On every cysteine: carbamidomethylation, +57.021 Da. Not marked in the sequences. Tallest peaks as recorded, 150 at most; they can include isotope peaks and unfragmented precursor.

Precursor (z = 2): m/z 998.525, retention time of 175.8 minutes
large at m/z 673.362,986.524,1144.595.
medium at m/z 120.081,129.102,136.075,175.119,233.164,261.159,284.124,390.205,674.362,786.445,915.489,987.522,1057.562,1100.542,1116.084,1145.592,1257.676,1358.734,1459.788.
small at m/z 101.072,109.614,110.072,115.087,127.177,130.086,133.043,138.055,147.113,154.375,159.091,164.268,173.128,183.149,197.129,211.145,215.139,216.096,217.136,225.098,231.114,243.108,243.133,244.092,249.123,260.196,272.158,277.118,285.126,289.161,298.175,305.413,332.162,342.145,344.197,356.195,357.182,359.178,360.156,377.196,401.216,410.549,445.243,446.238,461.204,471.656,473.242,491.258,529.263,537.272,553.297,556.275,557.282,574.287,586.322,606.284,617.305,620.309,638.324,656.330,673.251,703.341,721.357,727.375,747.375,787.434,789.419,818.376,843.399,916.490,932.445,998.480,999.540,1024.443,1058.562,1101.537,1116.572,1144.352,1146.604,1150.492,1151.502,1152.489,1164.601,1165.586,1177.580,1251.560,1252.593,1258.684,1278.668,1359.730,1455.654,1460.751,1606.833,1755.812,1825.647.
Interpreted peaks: {"175.119": "y1", "673.362": "y7", "786.445": "y8", "915.489": "y9", "986.524": "y10", "1057.562": "y11", "1144.595": "y12", "1257.676": "y13", "1358.734": "y14", "1459.788": "y15", "1606.833": "y16", "261.159": "b2", "390.205": "b3", "537.272": "b4", "638.324": "b5", "656.330": "y7-NH3", "620.309": "b5-H2O", "721.357": "b6-H2O", "233.164": "a2", "183.149": "int(LP-CO)", "197.129": "int(TL-H2O)", "211.145": "int(LP)", "215.139": "int(TL)", "231.114": "int(FT-H2O)", "243.133": "int(LE)", "249.123": "int(FT)", "272.158": "int(LSA)", "277.118": "int(EF)", "120.081": "immonium F", "674.362": "y7 isotope", "916.490": "y9 isotope", "987.522": "y10 isotope", "1058.562": "y11 isotope", "1145.592": "y12 isotope", "1146.604": "y12 2nd isotope", "1258.684": "y13 isotope", "1359.730": "y14 isotope"}
Call: FLEFTTLSAAELPGSSAVR - firm, 99%
Elemental formula: C90H142N22O29 | Calculated mass: 1995.0313 Da | Intensity explained: 69% | Backbone bonds with an ion: 12 of 18 | Protein: Raftlin (RFTN1, Q14699) | Organism: Homo sapiens | Precursor neutral mass: 1995.035 Da

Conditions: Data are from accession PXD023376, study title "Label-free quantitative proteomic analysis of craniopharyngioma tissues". organism=Homo sapiens. Sample details: material: tumor tissue; clinical group: adamantinomatous craniopharyngioma. The peptides result from digestion with trypsin. The peptide ions were fragmented by HCD; the mass spectrometer was Q Exactive Plus.